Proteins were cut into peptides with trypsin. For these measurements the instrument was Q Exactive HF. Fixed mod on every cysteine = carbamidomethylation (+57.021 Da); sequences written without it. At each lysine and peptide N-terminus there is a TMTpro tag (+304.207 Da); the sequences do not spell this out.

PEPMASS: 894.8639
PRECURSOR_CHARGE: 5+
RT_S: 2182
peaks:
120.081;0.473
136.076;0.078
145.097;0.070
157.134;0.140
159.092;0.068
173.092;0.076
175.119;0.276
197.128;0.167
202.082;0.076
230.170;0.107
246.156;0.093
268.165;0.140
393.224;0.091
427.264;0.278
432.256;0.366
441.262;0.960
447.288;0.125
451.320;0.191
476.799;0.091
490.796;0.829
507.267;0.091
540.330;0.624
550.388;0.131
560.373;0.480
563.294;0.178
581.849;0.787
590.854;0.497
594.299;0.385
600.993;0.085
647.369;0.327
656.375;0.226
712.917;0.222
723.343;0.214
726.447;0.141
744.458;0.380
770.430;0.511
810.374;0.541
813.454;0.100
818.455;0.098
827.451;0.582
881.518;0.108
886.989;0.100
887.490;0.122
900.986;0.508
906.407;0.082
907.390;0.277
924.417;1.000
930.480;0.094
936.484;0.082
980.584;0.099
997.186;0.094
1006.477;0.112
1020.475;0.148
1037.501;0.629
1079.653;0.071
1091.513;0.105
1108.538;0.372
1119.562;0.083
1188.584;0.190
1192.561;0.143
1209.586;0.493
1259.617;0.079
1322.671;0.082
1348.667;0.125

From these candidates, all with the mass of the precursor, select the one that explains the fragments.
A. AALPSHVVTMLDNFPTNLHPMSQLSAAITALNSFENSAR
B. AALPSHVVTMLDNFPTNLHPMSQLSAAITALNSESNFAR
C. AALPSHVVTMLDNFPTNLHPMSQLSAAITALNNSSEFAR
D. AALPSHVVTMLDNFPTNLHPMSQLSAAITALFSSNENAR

B
Matched b and y fragment ions: 24 for A, 27 for B, 24 for C and 22 for D.

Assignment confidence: 99%
Peak assignments:
120.081 immonium F
145.097 int. TA-CO
173.092 int. TA
175.119 y1
202.082 int. NS
246.156 y2
393.224 y3
432.256 b6-H2O^2+
441.262 b6^2+
447.288 b2
490.796 b7^2+
507.267 y4
540.330 b8^2+
560.373 b3
563.294 int. PTNLH
581.849 b9-H2O^2+
590.854 b9^2+
594.299 y5
647.369 b10-H2O^2+
656.375 b10^2+
712.917 b11^2+
723.343 y6
726.447 b5-H2O
744.458 b5
770.430 b12^2+
810.374 y7
827.451 b13^2+
881.518 b6
900.986 b14^2+
906.407 y8-H2O
907.390 y8-NH3
924.417 y8
980.584 b7
1020.475 y9-NH3
1037.501 y9
1079.653 b8
1091.513 y10-NH3
1108.538 y10
1192.561 y11-NH3
1209.586 y11
1322.671 y12